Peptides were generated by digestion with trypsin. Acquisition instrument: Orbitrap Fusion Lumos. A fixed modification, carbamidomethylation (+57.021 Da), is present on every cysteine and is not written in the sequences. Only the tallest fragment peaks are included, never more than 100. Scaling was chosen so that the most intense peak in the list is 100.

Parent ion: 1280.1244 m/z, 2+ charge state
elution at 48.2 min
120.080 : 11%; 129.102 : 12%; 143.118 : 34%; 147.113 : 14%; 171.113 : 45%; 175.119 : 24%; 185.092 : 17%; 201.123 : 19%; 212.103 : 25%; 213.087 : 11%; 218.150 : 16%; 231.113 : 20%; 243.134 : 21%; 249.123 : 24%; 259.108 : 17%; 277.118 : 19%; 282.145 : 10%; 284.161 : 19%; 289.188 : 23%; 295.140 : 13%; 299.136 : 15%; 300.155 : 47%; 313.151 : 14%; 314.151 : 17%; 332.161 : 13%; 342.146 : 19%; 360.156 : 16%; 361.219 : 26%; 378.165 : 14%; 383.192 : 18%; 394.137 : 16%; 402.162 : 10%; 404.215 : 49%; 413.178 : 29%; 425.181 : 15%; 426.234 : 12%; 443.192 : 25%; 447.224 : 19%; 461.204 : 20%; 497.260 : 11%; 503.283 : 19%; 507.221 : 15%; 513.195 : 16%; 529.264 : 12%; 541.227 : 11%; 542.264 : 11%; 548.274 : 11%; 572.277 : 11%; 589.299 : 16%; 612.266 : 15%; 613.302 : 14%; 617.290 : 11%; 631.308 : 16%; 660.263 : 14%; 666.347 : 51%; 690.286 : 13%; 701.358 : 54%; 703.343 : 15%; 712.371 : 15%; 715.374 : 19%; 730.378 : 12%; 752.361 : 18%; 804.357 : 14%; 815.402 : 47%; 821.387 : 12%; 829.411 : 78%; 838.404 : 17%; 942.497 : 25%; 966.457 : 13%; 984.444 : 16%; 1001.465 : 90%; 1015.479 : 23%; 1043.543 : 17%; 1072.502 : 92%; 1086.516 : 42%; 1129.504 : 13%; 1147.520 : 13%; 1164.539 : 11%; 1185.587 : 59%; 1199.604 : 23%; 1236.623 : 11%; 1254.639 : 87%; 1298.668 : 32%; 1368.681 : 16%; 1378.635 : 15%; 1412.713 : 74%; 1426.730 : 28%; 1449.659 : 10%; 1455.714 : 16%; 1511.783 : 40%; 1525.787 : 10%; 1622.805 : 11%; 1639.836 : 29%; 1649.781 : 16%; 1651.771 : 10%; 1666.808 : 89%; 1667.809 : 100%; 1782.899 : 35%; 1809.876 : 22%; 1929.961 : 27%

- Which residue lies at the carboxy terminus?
  Lysine [K].

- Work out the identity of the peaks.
  imm F = 120.080 | y1-H2O = 129.102 | a2 = 143.118 | y1 = 147.113 | b2 = 171.113 | y2-NH3 = 201.123 | y2 = 218.150 | b3-H2O = 282.145 | y3 = 289.188 | PNS internal = 299.136 | b3 = 300.155 | EFT-H2O internal = 360.156 | EFT internal = 378.165 | y4 = 404.215 | PNSN internal = 413.178 | b4 = 447.224 | y5 = 503.283 | YYVD internal = 541.227 | b5 = 548.274 | b6-H2O = 631.308 | y6 = 666.347 | b7-H2O = 730.378 | y7 = 829.411 | y8 = 942.497 | y9 = 1043.543

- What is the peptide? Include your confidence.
  - GIEFTTVEPNSNLNTLYYVDAAK	90%